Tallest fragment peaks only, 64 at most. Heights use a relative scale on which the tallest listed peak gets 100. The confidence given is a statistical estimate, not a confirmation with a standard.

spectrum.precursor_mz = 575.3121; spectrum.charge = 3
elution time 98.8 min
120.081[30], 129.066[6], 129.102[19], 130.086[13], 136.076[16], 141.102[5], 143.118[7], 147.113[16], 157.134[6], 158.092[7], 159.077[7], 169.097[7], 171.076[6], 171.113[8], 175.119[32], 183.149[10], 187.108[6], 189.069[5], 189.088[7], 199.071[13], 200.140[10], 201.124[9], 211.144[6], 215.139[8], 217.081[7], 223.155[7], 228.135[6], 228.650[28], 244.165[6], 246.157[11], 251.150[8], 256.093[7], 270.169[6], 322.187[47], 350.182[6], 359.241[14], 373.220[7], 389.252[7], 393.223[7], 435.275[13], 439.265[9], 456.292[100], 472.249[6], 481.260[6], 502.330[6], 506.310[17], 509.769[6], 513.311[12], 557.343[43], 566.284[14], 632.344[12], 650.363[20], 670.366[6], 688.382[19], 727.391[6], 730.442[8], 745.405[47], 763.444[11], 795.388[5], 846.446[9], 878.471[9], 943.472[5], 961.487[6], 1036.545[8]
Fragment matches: 456.292: y4, 745.405: y7, 322.187: b3, 557.343: y5, 175.119: y1, 228.650: y4^2+, 650.363: b7, 688.382: y6, 506.310: b5, 359.241: y3, 435.275: b4, 199.071: int. DT-18, 632.344: b7-18, 763.444: b8, 246.157: y2, 183.149: int. PI-28, 846.446: y8, 439.265: y4-17, 878.471: b9, 171.113: int. GL, 251.150: int. HL, 1036.545: b11, 393.223: int. AHLA, 373.220: b8-18^2+, 223.155: int. HL-28, 143.118: int. GL-28, 159.077: int. AS, 189.088: int. DT-28, 158.092: y1-17, 217.081: int. DT, 157.134: a2, 509.769: b11-18^2+, 670.366: y6-18, 211.144: int. PI, 727.391: y7-18, 270.169: y5-18^2+, 481.260: b10-18^2+, 961.487: y9, 189.069: int. GM, 943.472: y9-18
Match: IAHLASGLDTGMTPIAR
Confidence: near certain
Modifications: none | Formula: C74H126N22O23S | Calculated monoisotopic mass: 1722.9087 Da | Precursor mass error: +3.3 ppm | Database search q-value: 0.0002 | Measured neutral mass: 1722.914 Da | Residues the ladder does not order: I1-H3, S6-G7

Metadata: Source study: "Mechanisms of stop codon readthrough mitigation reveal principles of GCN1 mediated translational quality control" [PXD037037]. Species listed for the study: Caenorhabditis elegans and Homo sapiens. Cleaved with trypsin. Spectra were acquired by HCD fragmentation; the instrument was Q Exactive HF.